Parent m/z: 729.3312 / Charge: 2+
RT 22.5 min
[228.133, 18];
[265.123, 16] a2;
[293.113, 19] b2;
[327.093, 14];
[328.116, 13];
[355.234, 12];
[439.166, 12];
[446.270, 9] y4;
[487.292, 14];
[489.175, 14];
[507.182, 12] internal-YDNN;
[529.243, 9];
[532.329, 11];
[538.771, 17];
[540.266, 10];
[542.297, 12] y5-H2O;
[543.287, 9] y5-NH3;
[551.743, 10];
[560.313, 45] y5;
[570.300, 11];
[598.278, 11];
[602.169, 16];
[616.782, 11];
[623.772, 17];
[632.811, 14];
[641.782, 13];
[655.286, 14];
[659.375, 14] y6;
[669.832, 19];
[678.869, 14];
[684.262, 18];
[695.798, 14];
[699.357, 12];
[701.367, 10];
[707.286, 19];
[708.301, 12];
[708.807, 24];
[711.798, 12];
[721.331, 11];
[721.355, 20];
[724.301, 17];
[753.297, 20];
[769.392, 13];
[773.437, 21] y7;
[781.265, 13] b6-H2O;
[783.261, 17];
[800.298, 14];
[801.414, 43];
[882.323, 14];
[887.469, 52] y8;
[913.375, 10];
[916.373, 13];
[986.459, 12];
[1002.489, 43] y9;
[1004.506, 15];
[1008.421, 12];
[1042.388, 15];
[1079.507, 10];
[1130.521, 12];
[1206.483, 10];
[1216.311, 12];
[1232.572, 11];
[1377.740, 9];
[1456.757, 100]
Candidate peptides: {"EYYDNNVNGTLR": "99%"}
Mods: none
Chemical formula: C62H92N18O23
Cleavages seen: 7 of 11
Measured neutral mass: 1456.648 Da
Specificity: one end was not made by the enzyme
Residues the ladder does not order: E1-Y2, G9-R12

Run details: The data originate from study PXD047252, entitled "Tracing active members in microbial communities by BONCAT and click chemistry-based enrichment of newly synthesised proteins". The study's record names Saccharomyces cerevisiae and Escherichia coli str. K-12 substr. W3110. The sample: extract: newly synthesised protein eluate (amino acid-blocked streptavidin beads). Enzymatic digestion was performed using trypsin. The experiment used Bruker Daltonics timsTOF series as its mass spectrometer.